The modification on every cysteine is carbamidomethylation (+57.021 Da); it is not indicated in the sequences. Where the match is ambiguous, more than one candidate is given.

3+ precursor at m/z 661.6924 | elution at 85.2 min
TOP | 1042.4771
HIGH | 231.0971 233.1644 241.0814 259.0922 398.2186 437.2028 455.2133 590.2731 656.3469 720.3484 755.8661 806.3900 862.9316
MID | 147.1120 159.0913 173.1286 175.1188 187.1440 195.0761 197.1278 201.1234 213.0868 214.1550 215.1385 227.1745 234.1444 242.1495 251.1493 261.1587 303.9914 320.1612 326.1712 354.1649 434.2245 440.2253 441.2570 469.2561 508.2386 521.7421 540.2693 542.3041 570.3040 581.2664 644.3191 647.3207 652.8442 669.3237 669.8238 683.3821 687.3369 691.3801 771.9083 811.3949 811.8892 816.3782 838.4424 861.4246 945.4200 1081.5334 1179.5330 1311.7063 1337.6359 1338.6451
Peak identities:
147.1120	y(1)
173.1286	a(2)
201.1234	b(2)
656.3469	y(12)^2
1311.7063	y(12)
Proposed sequence: SLLQMVPLDEGASERPLK
Confidence in the match: possible
Lower-ranked matches: none found
Probably co-isolated: EELTAFLHPEEFPHMR [z=3] - y(1) 175.1188, b(2) 259.0922, y(4) 540.2693, y(5) 687.3369, y(6) 816.3782, y(7) 945.4200, y(8) 1042.4771, y(9) 1179.5330

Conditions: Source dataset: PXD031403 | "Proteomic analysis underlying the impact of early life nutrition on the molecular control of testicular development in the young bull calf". The sample was taken from Bos taurus. The sample: material: testes parenchyma. Protease: trypsin. The peptide ions were fragmented by HCD; the mass spectrometer was Q Exactive.